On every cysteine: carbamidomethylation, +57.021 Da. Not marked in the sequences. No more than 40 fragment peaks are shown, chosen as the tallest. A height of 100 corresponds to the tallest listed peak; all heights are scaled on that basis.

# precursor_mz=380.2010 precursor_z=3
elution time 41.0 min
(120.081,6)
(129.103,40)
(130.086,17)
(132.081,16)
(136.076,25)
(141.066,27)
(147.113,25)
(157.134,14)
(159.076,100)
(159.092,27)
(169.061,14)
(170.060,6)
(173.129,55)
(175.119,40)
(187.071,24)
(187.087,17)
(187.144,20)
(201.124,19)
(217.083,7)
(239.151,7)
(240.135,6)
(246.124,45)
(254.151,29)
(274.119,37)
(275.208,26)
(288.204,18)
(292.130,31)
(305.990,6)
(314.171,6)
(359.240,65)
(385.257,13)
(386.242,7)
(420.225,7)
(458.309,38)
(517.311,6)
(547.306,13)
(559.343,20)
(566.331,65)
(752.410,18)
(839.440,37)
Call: DAISWYQKK
Est. probability: 99%
Mods: none
Formula: C53H79N13O15
From protein: Protein PHTF1 (PHTF1, Q9UMS5)
Location: 7-15
Protein's organism: Homo sapiens
Peak assignments: y1-18 at 129.103 | y1-17 at 130.086 | Imm-Y at 136.076 | y1 at 147.113 | a2 at 159.076 | Imm-W at 159.092 | b2-18 at 169.061 | b2 at 187.071 | y2 at 275.208 | y3-18 at 385.257 | y3-17 at 386.242 | y6^2+ at 420.225 | y4 at 566.331 | y5 at 752.410 | y6 at 839.440

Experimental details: The biological material was derived from Homo sapiens. Peptides were produced with trypsin as the protease. MS2 fragmentation method: HCD.